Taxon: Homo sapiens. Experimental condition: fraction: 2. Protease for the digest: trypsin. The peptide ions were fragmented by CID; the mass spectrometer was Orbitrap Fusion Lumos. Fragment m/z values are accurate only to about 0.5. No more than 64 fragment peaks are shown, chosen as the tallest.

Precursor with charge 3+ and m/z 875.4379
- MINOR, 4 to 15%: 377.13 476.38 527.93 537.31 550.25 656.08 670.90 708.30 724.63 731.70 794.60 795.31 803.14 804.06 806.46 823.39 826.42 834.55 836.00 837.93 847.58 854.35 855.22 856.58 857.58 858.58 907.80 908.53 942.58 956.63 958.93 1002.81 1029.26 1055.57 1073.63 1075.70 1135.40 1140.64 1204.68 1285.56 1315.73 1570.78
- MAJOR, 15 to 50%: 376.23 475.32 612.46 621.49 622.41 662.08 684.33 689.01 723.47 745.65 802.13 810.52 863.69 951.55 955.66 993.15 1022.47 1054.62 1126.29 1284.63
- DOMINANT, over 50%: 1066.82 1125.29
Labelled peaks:
y4: 550.25
y5 +A: 621.49
y6 +S: 708.30
y7 +D: 823.39
y8 +Q: 951.55
y9 +A: 1022.47
b7: 1073.63
b8 +M: 1204.68
b10²⁺ +N[Deamidated]G: 689.01
b11²⁺ +I: 745.65
b12²⁺ +L: 802.13
b13²⁺ +A: 837.93
b16²⁺ +QDS: 1002.81
y7-NH3: 806.46
b17-H2O²⁺: 1029.26
Peptide: [TMT6plex]-VEQLFQVMN[Deamidated]GILAQDSAC[Carbamidomethyl]SQR - 85%
Mass error: -0.7 ppm | Intensity explained: 27% | Cleavages seen: 10 of 20 | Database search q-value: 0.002 | Neutral mass: 2623.292 Da